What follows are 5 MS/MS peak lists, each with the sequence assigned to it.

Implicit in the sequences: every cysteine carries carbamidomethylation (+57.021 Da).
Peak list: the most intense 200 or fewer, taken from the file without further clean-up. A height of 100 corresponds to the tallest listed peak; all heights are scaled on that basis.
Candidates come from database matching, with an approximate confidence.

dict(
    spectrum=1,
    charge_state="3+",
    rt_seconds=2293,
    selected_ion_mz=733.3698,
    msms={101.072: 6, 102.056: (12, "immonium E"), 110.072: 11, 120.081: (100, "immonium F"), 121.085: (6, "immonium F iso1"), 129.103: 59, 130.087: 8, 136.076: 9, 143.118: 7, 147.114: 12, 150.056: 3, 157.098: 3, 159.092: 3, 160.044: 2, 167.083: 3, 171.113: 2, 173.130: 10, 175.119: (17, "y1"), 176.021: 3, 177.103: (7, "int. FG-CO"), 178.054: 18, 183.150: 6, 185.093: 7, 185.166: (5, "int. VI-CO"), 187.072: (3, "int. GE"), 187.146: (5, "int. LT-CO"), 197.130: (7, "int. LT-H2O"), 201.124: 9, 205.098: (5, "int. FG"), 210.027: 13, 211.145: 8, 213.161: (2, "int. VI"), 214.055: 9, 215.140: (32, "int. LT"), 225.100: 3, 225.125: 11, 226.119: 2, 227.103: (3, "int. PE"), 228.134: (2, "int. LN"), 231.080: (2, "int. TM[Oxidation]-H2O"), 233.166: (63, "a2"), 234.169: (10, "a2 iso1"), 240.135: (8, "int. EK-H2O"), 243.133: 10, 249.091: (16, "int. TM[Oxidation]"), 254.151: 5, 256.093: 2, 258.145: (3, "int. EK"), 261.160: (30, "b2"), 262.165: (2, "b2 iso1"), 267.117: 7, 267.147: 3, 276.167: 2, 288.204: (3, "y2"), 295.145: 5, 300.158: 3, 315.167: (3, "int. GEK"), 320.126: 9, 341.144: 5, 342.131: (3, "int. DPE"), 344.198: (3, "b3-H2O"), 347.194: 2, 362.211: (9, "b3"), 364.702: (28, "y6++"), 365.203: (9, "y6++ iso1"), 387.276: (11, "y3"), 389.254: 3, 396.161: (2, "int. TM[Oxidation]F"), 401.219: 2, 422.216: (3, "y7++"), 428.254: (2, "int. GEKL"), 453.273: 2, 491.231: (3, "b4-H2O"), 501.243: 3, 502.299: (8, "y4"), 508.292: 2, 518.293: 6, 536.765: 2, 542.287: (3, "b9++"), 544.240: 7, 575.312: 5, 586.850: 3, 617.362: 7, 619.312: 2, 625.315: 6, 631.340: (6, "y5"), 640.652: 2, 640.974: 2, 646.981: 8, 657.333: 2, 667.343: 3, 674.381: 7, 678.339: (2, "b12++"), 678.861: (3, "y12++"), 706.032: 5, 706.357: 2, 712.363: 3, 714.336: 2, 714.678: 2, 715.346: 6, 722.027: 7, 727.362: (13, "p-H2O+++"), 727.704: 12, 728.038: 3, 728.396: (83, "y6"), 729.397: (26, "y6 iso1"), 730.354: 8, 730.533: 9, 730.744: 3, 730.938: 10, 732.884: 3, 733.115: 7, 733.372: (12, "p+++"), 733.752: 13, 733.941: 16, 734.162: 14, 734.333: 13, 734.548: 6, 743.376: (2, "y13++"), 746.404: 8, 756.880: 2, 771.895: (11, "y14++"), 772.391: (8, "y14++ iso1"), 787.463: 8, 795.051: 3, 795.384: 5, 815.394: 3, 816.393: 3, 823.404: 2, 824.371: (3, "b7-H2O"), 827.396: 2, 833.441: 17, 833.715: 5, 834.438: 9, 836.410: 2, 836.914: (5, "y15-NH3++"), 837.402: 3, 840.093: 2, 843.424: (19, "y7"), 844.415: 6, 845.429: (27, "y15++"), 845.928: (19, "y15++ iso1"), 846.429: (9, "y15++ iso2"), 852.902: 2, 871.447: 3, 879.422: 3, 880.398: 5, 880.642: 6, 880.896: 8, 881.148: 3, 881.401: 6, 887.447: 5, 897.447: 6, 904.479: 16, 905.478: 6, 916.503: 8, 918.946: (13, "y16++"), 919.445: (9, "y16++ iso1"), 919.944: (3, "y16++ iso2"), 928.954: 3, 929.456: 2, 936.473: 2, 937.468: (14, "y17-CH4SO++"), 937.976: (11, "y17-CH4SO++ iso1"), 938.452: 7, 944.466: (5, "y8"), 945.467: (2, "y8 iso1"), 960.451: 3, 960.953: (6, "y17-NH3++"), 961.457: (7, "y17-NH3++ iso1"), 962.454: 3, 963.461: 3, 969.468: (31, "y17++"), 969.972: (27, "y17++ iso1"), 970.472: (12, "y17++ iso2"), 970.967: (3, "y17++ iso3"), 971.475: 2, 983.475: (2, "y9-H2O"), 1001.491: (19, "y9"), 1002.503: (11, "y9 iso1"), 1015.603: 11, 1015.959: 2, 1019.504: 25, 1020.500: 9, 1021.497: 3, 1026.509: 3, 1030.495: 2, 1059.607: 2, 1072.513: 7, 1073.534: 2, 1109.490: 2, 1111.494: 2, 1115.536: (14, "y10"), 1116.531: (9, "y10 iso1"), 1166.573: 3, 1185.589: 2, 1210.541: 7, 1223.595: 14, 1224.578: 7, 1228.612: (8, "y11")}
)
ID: FLTM[Oxidation]FGEKLNGTDPEDVIR
How sure: 99%
Lower-ranked matches: n/a

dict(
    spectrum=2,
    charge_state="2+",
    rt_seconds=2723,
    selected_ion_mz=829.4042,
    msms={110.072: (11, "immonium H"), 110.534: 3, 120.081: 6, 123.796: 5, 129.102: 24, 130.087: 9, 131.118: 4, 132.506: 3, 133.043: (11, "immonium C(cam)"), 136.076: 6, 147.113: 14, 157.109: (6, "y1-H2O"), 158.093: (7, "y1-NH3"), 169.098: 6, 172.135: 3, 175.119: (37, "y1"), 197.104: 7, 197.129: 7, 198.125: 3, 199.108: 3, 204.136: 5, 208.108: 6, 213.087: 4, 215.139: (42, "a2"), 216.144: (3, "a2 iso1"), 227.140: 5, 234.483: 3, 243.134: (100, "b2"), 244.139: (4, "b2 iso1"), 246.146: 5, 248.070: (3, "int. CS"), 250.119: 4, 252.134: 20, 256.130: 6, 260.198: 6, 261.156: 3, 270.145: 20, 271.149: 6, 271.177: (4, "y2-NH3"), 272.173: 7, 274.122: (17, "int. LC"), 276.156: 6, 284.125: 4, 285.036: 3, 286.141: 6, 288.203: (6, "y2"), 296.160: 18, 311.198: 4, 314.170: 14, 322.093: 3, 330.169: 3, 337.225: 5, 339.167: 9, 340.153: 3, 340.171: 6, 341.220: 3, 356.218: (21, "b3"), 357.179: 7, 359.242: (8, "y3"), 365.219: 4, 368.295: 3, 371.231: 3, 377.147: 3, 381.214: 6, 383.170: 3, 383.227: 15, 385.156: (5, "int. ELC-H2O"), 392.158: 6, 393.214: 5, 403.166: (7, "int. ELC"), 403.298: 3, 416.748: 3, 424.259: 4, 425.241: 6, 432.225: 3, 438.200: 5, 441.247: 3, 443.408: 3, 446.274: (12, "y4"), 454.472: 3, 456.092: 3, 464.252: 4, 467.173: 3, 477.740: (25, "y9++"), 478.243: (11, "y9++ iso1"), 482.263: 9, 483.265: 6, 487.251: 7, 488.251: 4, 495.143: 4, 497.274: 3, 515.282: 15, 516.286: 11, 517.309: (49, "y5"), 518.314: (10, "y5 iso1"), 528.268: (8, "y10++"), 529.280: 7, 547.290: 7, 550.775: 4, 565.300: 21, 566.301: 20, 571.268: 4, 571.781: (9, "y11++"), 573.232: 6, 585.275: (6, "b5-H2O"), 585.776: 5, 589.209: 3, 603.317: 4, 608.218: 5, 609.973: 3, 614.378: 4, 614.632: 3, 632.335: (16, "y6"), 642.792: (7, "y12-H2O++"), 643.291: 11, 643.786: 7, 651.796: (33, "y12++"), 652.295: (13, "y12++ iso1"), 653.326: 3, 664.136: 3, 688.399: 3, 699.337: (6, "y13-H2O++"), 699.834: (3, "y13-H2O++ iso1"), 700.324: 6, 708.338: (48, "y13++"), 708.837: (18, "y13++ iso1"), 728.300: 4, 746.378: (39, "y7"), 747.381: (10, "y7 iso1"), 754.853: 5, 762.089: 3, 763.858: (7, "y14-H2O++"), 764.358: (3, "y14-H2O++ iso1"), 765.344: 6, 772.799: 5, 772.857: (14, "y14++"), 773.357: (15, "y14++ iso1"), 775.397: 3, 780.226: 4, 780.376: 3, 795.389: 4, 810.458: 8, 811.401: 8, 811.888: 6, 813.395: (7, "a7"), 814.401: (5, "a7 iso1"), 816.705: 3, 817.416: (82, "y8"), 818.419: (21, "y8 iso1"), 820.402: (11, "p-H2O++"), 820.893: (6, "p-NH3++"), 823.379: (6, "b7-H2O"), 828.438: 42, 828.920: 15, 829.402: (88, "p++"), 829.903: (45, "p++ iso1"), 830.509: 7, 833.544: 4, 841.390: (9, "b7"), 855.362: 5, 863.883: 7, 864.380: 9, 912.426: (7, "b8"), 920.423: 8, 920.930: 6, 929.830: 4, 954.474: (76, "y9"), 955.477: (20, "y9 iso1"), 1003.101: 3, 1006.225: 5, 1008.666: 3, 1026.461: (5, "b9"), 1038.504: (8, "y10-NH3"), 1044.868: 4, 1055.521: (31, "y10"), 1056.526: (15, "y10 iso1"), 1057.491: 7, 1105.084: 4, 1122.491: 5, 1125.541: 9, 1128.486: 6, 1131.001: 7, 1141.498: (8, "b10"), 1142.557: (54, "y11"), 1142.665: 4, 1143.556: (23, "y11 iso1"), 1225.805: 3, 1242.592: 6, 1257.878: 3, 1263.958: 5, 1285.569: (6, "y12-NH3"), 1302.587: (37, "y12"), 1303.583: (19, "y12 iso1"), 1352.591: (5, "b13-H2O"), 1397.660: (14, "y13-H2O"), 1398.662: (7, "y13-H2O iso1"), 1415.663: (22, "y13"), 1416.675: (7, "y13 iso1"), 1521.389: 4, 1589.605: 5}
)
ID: IELCSTHANDASALR
How sure: 99%
Lower-ranked matches: n/a

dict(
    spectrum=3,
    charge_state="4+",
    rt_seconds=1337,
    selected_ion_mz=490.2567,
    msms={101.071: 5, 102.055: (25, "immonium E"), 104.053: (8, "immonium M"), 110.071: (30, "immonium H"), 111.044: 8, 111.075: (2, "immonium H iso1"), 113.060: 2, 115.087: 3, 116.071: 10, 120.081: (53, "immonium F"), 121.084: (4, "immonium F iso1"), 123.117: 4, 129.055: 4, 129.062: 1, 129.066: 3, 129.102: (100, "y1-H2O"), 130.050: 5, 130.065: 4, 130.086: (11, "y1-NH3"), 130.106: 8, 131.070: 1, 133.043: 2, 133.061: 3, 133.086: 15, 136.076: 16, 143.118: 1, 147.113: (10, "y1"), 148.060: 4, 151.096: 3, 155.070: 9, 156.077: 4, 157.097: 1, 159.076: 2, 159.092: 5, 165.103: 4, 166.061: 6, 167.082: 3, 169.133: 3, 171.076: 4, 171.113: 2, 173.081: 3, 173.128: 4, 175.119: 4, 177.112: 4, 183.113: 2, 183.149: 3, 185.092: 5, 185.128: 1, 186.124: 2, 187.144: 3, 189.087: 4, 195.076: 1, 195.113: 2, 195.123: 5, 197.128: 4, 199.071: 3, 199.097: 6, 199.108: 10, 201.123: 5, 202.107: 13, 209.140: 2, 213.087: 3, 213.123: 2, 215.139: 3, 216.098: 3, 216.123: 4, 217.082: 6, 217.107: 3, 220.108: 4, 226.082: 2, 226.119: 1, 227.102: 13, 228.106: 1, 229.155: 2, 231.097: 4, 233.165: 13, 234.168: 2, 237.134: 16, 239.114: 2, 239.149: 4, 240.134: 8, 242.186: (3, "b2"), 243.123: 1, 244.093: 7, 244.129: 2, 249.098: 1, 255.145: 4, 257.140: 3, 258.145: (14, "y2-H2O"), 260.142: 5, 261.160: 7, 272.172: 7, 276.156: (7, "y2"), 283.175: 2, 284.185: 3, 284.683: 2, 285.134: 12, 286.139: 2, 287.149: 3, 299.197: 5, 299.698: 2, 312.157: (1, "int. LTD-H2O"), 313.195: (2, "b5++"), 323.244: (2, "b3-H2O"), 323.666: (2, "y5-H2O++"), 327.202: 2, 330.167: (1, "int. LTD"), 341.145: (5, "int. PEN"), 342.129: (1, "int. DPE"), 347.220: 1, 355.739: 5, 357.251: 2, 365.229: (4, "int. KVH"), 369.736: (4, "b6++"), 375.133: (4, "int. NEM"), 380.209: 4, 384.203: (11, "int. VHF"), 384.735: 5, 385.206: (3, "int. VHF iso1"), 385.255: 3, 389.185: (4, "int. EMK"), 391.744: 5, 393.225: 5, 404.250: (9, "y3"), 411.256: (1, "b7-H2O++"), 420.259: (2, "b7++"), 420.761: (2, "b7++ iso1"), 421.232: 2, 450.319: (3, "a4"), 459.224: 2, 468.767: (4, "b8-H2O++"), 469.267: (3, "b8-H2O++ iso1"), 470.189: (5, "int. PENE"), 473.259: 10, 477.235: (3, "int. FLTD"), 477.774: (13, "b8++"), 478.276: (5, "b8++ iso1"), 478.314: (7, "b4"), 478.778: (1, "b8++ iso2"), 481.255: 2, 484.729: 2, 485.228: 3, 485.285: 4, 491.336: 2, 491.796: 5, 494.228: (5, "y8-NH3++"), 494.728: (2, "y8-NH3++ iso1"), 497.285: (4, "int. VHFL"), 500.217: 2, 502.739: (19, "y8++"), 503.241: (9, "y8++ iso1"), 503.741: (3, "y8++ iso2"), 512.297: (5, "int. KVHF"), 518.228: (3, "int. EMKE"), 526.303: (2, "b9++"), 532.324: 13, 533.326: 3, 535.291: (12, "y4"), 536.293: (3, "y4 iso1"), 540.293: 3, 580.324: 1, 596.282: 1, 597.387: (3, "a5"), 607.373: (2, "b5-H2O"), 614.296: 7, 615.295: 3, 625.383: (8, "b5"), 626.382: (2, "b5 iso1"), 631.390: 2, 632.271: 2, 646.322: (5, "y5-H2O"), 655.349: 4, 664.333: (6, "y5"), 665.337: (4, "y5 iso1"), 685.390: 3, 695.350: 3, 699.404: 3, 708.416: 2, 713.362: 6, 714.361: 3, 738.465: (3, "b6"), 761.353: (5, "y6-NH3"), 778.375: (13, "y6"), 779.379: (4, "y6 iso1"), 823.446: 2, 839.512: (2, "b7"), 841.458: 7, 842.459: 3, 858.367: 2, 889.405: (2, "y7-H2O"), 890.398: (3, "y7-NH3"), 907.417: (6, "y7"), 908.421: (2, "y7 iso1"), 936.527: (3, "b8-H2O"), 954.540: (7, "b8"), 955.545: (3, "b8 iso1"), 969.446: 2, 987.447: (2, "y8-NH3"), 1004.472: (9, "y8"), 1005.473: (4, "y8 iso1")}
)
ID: LKVHFLTDPENEMKEK
How sure: 99%
Lower-ranked matches: n/a

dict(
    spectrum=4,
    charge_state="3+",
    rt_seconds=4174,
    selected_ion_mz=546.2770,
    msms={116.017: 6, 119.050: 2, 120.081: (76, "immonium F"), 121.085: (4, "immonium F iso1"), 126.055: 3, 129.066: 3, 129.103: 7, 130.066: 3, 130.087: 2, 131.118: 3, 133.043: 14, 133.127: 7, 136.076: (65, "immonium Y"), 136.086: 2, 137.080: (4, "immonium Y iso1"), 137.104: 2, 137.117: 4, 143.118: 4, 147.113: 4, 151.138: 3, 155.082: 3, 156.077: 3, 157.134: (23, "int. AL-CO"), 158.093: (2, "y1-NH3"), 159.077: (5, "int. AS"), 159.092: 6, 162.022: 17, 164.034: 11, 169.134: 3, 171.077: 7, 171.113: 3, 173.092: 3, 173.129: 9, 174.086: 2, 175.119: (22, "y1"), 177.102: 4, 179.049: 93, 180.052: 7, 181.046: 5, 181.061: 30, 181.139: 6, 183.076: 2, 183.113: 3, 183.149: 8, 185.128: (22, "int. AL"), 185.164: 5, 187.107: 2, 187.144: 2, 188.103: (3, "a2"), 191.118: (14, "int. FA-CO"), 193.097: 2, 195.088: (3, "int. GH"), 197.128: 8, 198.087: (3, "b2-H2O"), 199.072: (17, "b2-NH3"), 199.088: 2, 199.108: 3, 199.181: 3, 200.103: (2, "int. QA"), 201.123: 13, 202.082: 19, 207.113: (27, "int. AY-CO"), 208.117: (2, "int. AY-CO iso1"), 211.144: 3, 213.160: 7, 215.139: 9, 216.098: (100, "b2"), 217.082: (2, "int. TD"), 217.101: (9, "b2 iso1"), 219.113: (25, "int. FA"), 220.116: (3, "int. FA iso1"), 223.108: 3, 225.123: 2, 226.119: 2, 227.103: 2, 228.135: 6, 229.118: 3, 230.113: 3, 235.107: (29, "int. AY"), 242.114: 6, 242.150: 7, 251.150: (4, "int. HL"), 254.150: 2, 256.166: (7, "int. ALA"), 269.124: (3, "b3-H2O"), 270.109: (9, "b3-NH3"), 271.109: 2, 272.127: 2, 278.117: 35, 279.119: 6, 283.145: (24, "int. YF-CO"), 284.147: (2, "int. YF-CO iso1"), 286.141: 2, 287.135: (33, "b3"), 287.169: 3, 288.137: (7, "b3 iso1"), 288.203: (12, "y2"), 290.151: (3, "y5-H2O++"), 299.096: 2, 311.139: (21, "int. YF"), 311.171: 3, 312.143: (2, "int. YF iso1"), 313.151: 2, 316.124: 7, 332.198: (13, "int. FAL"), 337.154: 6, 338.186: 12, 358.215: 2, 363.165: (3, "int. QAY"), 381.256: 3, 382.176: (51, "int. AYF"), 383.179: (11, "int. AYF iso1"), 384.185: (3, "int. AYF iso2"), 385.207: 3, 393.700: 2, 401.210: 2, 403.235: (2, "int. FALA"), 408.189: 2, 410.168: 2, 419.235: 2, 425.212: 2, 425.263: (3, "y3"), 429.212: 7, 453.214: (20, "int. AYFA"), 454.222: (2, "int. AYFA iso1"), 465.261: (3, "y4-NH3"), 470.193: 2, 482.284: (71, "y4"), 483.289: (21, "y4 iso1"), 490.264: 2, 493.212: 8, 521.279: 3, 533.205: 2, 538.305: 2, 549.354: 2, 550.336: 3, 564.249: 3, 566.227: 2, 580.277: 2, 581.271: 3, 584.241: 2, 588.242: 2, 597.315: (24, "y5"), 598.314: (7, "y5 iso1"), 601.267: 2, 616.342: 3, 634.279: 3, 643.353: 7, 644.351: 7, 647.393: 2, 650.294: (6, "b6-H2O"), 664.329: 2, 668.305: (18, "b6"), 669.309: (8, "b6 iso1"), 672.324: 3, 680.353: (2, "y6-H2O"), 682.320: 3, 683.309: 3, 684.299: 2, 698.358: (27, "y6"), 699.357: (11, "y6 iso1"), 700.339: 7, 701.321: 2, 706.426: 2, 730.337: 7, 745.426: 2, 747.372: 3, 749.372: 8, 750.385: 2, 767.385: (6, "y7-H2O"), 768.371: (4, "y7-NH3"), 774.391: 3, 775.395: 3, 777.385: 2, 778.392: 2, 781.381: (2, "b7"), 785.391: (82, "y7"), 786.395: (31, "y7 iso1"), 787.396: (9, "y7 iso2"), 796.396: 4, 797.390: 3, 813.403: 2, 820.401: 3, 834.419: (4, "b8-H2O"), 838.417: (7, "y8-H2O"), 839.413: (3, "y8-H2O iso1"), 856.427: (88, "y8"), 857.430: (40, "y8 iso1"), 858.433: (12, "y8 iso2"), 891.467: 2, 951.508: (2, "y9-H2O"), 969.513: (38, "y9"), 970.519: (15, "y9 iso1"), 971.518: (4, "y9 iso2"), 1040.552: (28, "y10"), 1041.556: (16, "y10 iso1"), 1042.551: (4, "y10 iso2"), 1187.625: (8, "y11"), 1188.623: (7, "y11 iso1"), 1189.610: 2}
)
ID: SQAYFALASTDGHLR
How sure: 99%
Lower-ranked matches: n/a

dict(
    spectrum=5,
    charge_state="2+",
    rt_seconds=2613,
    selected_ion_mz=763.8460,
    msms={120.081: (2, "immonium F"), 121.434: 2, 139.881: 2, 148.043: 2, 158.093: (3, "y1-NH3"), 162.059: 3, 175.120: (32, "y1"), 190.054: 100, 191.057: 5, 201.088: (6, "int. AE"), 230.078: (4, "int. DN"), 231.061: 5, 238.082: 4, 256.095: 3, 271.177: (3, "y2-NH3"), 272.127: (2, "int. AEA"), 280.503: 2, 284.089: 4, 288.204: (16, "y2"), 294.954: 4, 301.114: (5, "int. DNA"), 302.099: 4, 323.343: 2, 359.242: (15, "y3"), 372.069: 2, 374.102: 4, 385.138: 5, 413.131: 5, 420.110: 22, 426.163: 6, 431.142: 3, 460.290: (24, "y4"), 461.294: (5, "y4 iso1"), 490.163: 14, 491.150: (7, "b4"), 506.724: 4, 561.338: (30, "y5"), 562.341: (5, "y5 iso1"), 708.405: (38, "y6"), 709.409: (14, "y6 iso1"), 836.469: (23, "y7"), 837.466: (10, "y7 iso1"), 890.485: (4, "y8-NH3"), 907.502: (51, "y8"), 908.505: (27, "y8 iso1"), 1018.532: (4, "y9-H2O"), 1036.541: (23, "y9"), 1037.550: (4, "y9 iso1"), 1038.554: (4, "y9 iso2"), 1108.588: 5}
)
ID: [Carbamyl]-M[Oxidation]DNAEAQFTTALR
How sure: 90%
Lower-ranked matches: n/a

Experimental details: The sample comes from Homo sapiens. The peptide ions were fragmented by HCD.